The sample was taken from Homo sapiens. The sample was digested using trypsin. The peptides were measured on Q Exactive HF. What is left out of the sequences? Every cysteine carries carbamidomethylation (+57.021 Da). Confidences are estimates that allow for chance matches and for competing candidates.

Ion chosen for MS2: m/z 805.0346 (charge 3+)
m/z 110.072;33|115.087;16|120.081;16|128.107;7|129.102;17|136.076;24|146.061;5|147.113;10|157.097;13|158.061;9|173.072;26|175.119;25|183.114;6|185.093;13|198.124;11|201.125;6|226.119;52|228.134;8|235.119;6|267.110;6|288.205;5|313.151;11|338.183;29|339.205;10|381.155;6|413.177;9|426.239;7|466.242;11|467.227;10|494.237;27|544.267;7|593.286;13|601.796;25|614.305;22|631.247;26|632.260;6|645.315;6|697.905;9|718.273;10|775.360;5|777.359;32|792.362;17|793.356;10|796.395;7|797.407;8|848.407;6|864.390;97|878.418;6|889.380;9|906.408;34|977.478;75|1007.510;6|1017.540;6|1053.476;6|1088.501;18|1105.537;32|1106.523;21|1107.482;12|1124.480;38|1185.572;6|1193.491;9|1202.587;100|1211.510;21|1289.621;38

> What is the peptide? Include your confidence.
LNEHPSNNW[Dioxidation]SPQLSYFEYR
Probability correct: 90%
Other possibilities: -

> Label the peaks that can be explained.
110.072,imm H
120.081,imm F
136.076,imm Y
157.097,internal-PS-28
175.119,y1
183.114,internal-LS-18
185.093,internal-PS
198.124,internal-PQ-28
201.125,internal-LS
226.119,internal-PQ
228.134,b2
235.119,internal-HP
267.110,internal-EH
313.151,internal-SPQ
338.183,y2
339.205,internal-PQL
381.155,internal-NEH
413.177,internal-PSNN
426.239,internal-SPQL
466.242,a4
467.227,y3
494.237,b4
544.267,y8-18^2+
593.286,y9-17^2+
601.796,y9^2+
631.247,internal-PSNNW[Dioxidation]
645.315,y10^2+
775.360,b13^2+
777.359,y5
792.362,b7
864.390,y6
878.418,a8
889.380,b8-17
906.408,b8
977.478,y7
1088.501,y8-17
1105.537,y8
1124.480,b9
1185.572,y9-17
1193.491,b10-18
1202.587,y9
1211.510,b10
1289.621,y10

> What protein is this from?
Laminin subunit gamma-2 (LAMC2, Q13753), residues 319 to 337.

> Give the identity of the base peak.
Ion y9 is the peak at m/z 1202.587: the last 9 residues (PQLSYFEYR), charge 1+.